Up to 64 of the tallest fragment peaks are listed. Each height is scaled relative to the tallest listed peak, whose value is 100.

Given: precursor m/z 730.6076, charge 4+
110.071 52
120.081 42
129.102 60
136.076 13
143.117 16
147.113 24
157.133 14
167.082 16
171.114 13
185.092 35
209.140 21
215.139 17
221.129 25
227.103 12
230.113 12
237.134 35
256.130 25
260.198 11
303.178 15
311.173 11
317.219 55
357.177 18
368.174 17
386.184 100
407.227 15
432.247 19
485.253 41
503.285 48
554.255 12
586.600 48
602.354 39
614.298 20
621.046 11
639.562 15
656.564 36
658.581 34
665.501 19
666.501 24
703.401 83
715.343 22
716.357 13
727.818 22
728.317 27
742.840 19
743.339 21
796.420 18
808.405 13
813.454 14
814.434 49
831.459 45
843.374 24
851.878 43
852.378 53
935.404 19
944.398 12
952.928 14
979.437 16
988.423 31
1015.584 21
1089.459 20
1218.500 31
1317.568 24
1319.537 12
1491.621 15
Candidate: TFHVETPEEREEW[Dioxidation]TTAIQTVADGLK
Match probability: 0.90
Mods: dioxidation on W13
Elemental formula: C127H195N33O46
Mass error: +2.7 ppm
Explained intensity: 64%
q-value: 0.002
Measured neutral mass: 2918.401 Da
Peak assignments:
y1: 147.113
y2: 260.198
y3: 317.219
y4: 432.247
y5: 503.285
y6: 602.354
y7: 703.401
y8: 831.459
y10: 1015.584
b3: 386.184
b4: 485.253
b5: 614.298
b6: 715.343
b12 2+: 742.840
b13 2+: 851.878
b15 2+: 952.928
y1-H2O: 129.102
y8-H2O: 813.454
y8-NH3: 814.434
y8-H2O 2+: 407.227
b3-H2O: 368.174
b16-H2O 2+: 979.437
a2: 221.129
int VA-CO: 143.117
int VA: 171.114
int HV-CO: 209.140
int PE: 227.103
int QT: 230.113
int HV: 237.134
int ADGL: 357.177
imm. H: 110.071
imm. F: 120.081
b12 2+ isotope: 743.339
b13 2+ isotope: 852.378

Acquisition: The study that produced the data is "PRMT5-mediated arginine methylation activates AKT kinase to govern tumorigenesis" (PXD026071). The sample was sourced from Homo sapiens. Experimental condition: strain: HEK293T; material: cells; genotype: HA-AKT1 overexpression; time: 48 h post transfection; extract: HA immunoprecipitation, AKT1 gel band. Digestion of the proteins employed trypsin. The instrument was Orbitrap Fusion Lumos, and the fragmentation method was HCD.